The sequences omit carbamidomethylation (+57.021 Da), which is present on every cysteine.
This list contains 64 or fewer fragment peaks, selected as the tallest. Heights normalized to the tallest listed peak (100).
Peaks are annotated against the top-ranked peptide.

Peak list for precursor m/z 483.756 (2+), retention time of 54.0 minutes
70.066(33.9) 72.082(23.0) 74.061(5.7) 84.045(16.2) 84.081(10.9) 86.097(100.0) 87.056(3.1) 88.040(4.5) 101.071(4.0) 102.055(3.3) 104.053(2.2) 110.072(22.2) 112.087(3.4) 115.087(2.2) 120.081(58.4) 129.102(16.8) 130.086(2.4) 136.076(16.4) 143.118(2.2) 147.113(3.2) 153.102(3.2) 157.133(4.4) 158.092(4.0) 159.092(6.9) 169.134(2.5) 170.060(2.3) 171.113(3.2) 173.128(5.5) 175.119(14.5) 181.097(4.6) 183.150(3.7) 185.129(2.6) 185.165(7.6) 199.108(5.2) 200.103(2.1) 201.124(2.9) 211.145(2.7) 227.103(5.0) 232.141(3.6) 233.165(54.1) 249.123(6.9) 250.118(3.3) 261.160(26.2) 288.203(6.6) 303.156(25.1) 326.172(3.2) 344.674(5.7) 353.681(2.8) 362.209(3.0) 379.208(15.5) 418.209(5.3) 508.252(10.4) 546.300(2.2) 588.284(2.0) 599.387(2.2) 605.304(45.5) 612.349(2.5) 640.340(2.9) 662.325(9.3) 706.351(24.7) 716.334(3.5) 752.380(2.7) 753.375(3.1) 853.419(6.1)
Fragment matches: y(1) +R at 175.119, y(2) +G at 232.141, y(3) +F at 379.208, y(4) +E at 508.252, y(5) +P at 605.304, y(5)++ at 303.156, y(6) +T at 706.351, y(6)++ at 353.681, y(7) +F at 853.419, b(2) +LF at 261.160, b(3) +T at 362.209, y(1)-NH3 at 158.092, y(5)-NH3 at 588.284, y(6)-H2O++ at 344.674, y(7)-H2O++ at 418.209, a(2) at 233.165, int(TP-CO) at 171.113, int(TP-H2O) at 181.097, int(TP) at 199.108, int(PE) at 227.103, int(FT) at 249.123, imm P at 70.066, imm T at 74.061, imm E-H2O at 84.045, imm L/I at 86.097, imm E at 102.055, imm R-NH3 at 112.087, imm F at 120.081
Best candidate: LFTPEFGR (confident, 99%)
Modified residues: none
Chemical formula: C46H67N11O12
Matched intensity: 71%
Cleavages seen: 7 of 7
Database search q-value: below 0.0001
Protein match: arsenite-transporting ATPase (MXAN_5817, Q1D069)
Taxon: Myxococcus xanthus
Measured neutral mass: 965.497 Da

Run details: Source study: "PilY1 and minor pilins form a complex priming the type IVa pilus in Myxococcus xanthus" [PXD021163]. The sample is from Myxococcus xanthus DK 1622. Recorded for this sample: strain: DK1622 derivative. The sample was digested using trypsin. Instrument of acquisition: Q Exactive.